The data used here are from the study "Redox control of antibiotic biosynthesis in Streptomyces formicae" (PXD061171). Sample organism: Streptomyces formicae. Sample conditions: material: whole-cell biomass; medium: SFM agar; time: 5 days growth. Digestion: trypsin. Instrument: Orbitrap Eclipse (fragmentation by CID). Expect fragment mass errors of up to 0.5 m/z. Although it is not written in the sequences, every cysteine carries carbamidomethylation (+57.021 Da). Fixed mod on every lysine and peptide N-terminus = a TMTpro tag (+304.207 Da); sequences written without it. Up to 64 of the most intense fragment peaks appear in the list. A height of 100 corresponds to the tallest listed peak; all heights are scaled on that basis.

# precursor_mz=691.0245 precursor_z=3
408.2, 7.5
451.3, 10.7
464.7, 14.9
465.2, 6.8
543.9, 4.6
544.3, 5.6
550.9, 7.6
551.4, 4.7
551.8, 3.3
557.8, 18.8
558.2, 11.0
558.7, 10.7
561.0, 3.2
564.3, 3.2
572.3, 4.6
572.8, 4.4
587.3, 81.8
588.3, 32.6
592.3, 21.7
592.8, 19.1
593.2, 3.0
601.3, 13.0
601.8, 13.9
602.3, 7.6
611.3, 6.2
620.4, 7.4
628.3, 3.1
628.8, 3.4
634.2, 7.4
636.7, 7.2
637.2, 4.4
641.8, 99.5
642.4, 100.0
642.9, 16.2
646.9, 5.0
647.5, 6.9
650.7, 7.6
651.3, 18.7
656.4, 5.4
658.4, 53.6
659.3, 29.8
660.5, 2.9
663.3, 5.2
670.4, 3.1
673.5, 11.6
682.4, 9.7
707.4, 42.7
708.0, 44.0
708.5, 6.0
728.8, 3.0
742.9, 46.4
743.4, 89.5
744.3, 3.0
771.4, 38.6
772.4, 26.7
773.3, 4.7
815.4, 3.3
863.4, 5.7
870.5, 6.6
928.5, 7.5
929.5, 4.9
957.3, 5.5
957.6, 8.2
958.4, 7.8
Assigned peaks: y4 (587.3), y5 (658.4), y6 (771.4), y7 (870.5), y8 (957.6), b5 (928.5), b5++ (464.7), b6++ (557.8), b7++ (601.3), b8++ (651.3), b9++ (707.4), b10++ (742.9), b7-H2O++ (592.3), b8-H2O++ (641.8), y4 M+1 (588.3), y5 M+1 (659.3), b5 M+1 (929.5)
Peptide matches: {"HDEEIWSVLAPEWR": 0.99}
Mods: only the fixed ones
Formula: C89[13C]7H140N22[15N]2O27
Theoretical neutral mass: 2070.0495 Da
Error: +1.0 ppm